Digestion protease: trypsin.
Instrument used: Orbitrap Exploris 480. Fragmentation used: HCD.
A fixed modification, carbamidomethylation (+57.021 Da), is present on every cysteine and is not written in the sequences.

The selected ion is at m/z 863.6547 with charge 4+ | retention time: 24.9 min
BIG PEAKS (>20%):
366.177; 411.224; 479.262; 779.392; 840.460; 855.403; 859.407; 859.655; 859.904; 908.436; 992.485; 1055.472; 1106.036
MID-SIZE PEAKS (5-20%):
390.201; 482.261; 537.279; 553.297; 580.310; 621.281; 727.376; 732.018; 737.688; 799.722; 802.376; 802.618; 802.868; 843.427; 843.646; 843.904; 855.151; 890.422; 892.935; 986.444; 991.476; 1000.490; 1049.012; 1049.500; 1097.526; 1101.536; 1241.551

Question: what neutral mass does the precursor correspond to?
3450.590 Da [(m/z − 1.00728) × 4].

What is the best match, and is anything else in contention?
VEHLTFICTPNKTDAGPTNNWM[+15.9949]EPEAAYTK 0.99

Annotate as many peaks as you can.
411.224 y3; 482.261 y4; 553.297 y5; 779.392 y7; 390.201 y7++; 908.436 y8; 1055.472 y9; 1241.551 y10; 621.281 y10++; 366.177 b3; 479.262 b4; 580.310 b5; 727.376 b6; 840.460 b7; 1000.490 b8; 1101.536 b9; 892.935 b16++; 1049.012 b19++; 1106.036 b20++; 737.688 b20+++; 799.722 b21+++; 890.422 y8-H2O; 991.476 y9-CH4SO; 1097.526 b20-NH3++